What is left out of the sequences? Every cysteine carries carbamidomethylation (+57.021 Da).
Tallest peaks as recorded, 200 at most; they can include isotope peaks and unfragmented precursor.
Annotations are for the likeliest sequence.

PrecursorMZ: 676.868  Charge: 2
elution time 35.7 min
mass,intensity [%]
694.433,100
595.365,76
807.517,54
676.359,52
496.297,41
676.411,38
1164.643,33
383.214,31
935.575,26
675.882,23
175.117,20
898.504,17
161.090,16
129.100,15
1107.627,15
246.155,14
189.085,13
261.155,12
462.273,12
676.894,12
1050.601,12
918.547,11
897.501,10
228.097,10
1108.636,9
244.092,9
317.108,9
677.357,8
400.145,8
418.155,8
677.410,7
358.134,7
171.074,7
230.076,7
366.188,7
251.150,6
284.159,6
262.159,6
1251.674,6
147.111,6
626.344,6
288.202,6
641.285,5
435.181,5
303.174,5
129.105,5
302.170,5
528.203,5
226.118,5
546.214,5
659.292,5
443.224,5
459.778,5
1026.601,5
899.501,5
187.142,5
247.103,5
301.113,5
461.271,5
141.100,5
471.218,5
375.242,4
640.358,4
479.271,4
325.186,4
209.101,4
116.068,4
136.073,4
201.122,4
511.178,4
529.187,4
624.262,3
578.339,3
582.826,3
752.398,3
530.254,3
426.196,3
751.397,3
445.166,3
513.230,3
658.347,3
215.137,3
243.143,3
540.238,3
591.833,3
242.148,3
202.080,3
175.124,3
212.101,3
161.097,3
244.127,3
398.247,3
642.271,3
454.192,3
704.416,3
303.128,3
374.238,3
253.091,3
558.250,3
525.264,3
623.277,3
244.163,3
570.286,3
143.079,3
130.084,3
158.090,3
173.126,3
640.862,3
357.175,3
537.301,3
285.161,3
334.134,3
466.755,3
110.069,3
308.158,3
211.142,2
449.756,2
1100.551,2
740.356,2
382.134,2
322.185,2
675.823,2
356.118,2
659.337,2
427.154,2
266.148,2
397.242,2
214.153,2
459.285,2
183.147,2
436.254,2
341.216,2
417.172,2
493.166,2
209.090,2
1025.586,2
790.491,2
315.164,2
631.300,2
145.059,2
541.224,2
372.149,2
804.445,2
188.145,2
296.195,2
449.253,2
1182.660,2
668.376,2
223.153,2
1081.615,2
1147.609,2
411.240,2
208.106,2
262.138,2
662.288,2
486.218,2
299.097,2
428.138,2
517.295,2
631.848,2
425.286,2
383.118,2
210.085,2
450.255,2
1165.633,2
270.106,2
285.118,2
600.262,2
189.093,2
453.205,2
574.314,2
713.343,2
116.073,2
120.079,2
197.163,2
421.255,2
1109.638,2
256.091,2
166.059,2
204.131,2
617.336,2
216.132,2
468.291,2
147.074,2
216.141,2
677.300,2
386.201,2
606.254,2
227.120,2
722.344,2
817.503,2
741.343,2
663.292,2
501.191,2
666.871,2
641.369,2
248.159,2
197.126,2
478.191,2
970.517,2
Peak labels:
175.117	y1
246.155	y2
383.214	y3
496.297	y4
595.365	y5
694.433	y6
807.517	y7
935.575	y8
468.291	y8^2+
1050.601	y9
1107.627	y10
1164.643	y11
582.826	y11^2+
1251.674	y12
626.344	y12^2+
189.085	b2
303.128	b4
418.155	b5
546.214	b6
659.292	b7
970.517	b10
158.090	y1-NH3
366.188	y3-NH3
479.271	y4-NH3
578.339	y5-NH3
790.491	y7-NH3
918.547	y8-NH3
459.778	y8-NH3^2+
517.295	y9-NH3^2+
1147.609	y11-NH3
574.314	y11-NH3^2+
617.336	y12-H2O^2+
171.074	b2-H2O
228.097	b3-H2O
285.118	b4-H2O
400.145	b5-H2O
528.203	b6-H2O
529.187	b6-NH3
641.285	b7-H2O
642.271	b7-NH3
740.356	b8-H2O
741.343	b8-NH3
161.090	a2
631.300	a7
145.059	internal SG
202.080	internal SGG
209.101	internal HA
214.153	internal QL-CO
223.153	internal LH-CO
230.076	internal GGD
242.148	internal QL
244.092	internal DQ
251.150	internal LH
301.113	internal GDQ
317.108	internal SGGD
322.185	internal LHA
341.216	internal QLV
357.175	internal DQL
358.134	internal GGDQ
421.255	internal VLHA
110.069	Imm-H
1108.636	y10 iso1
1109.638	y10 iso2
Potential peptides:
- TSGGDQLVVLHAR [99%]
Calculated mass: 1351.7208 Da
Backbone bonds with an ion: 12 of 12
Protein match: Unconventional myosin-Ig (MYO1G, B0I1T2)
Location: 922-934
Species: Homo sapiens
Measured neutral mass: 1351.721 Da
Order not shown by the fragments: none

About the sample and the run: The biological material was derived from Homo sapiens. Recorded for this sample: clinical group: histologically normal; time: adult; material: CD8+ T cells; extract: basic reversed-phase peptide fractionation; method: basic reversed-phase fractionation, LTQ Orbitrap Elite; fraction: 08. Dissociation method: HCD.